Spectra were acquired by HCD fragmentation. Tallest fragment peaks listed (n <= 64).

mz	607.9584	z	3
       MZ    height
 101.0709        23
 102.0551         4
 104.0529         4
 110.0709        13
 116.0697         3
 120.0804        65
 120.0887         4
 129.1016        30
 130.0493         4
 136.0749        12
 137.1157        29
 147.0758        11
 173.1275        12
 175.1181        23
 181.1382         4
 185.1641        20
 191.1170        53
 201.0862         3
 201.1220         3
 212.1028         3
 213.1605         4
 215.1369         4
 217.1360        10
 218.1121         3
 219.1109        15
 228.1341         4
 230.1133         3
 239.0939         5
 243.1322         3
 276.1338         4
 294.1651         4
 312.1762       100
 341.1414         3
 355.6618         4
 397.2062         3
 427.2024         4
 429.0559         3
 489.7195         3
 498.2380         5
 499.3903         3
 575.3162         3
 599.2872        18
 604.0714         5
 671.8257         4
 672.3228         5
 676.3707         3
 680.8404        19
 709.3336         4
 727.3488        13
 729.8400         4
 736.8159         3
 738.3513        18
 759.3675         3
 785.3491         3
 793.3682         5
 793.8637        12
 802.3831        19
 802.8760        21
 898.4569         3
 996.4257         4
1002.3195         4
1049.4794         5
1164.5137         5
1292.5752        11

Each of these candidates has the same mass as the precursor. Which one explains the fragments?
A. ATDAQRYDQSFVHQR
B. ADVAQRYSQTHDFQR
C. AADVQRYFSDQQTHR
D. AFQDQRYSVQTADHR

D, which is AFQDQRYSVQTADHR. The matched b and y ions number 2 for A, 1 for B, 2 for C and 10 for D.

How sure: 0.99
Fragment ions:
m/z 101.0709: Imm-Q
m/z 110.0709: Imm-H
m/z 120.0804: Imm-F
m/z 136.0749: Imm-Y
m/z 175.1181: y1
m/z 191.1170: a2
m/z 212.1028: int QT-H2O
m/z 219.1109: b2
m/z 228.1341: int VQ
m/z 230.1133: int QT
m/z 276.1338: int FQ
m/z 294.1651: y2-H2O
m/z 312.1762: y2
m/z 355.6618: y6-NH3++
m/z 427.2024: y3
m/z 489.7195: b8-H2O++
m/z 498.2380: y4
m/z 599.2872: y5
m/z 671.8257: y11-H2O++
m/z 672.3228: y11-NH3++
m/z 680.8404: y11++
m/z 709.3336: y6-H2O
m/z 727.3488: y6
m/z 729.8400: y12-NH3++
m/z 738.3513: y12++
m/z 793.3682: y13-H2O++
m/z 793.8637: y13-NH3++
m/z 802.3831: y13++